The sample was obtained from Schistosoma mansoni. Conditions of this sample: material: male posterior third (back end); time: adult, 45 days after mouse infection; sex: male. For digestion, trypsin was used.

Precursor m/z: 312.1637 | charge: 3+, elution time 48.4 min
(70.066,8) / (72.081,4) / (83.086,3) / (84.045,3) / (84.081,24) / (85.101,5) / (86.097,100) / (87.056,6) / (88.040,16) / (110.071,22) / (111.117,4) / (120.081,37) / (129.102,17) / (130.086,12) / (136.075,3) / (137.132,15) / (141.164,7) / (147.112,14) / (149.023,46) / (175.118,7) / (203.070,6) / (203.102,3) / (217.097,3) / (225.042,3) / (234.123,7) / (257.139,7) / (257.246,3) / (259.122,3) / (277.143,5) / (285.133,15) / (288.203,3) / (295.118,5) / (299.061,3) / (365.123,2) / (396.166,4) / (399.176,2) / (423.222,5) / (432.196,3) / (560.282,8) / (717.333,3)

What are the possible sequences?
#1 INFHFEK (prob. 0.90)

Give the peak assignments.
{"E-18 immonium": 84.045, "K-17 immonium": 84.081, "L/I immonium": 86.097, "N immonium": 87.056, "H immonium": 110.071, "F immonium": 120.081, "y1-18": 129.102, "y1-17": 130.086, "y1": 147.112, "int FH-28": 257.139, "int FH": 285.133, "int NFH": 399.176, "y3": 423.222, "y4": 560.282}

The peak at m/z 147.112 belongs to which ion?
The peak at m/z 147.112 belongs to y1, i.e. the last residue (K), charge 1+.

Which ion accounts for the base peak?
The ion at m/z 86.097 is L/I immonium, corresponding to the immonium ion of leucine or isoleucine.